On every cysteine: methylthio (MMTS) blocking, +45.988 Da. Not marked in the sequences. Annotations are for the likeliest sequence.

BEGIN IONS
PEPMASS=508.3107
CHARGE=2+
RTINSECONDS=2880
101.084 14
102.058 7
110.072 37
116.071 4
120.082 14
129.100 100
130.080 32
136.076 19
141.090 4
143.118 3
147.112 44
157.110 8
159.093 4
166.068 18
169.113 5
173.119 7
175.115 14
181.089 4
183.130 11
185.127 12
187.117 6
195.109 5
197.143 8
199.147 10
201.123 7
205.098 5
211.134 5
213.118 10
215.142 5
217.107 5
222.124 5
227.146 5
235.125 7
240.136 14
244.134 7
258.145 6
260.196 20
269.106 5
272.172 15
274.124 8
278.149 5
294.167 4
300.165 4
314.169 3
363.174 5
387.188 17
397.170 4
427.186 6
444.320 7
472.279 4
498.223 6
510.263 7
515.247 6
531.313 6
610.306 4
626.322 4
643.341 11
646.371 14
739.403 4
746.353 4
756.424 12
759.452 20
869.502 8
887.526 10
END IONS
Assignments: y1-H2O = 129.100, y1 = 147.112, y7 = 759.452, y2 = 260.196, internal LSDA = 387.188, b2-NH3 = 240.136, y6 = 646.371, b7 = 756.424, b6 = 643.341, y8 = 887.526, b8 = 869.502, y4 = 444.320, b7-NH3 = 739.403, b6-NH3 = 626.322
Interpretation: KQLSDAILK 0.99
Monoisotopic mass: 1014.6073 Da | Error: -0.5 ppm | Cleavages seen: 7 of 8 | Protein match: Elongation factor Ts (tsf, A8FMN7) | Protein positions: 248-256 | Organism: Campylobacter jejuni | Neutral mass: 1014.607 Da

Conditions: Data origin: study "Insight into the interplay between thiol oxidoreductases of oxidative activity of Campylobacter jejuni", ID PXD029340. Organism(s): Campylobacter jejuni subsp. jejuni 81116. The proteins underwent trypsin digestion. The peptides were measured on Q Exactive.